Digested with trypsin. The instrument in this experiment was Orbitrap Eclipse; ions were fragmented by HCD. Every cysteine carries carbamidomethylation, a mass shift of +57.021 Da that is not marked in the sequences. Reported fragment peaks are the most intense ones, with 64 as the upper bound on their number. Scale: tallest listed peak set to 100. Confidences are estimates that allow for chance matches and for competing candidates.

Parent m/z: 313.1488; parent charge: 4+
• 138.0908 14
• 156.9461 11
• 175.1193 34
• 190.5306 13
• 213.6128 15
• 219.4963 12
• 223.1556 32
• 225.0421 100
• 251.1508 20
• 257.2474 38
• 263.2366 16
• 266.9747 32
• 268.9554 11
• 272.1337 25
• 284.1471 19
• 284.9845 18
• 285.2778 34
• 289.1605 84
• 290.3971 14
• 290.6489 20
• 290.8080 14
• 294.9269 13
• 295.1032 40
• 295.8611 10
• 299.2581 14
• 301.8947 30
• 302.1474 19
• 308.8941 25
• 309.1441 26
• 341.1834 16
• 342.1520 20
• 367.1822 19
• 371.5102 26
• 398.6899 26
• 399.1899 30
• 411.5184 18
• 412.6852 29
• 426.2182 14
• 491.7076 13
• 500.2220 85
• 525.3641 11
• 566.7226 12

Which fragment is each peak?
y(1)+ +R 175.12, y(2)+ +N 289.16, y(3)+ +H 426.22, y(3)++ 213.61, y(5)++ +PC 342.15, y(7)++ +CR 500.22, y(8)+++ +L 371.51, b(2)+ +HL 251.15, b(4)++ +CR 284.15, b(6)++ +PC 412.69, y(2)-NH3+ 272.13, y(7)-NH3++ 491.71, a(2)+ 223.16, precursor-NH3++++ 308.89, precursor-NH3++++ isotope 309.14

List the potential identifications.
HLCRPCHNR, probability 99%

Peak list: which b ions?
b2, b4 and b6.

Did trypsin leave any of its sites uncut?
No.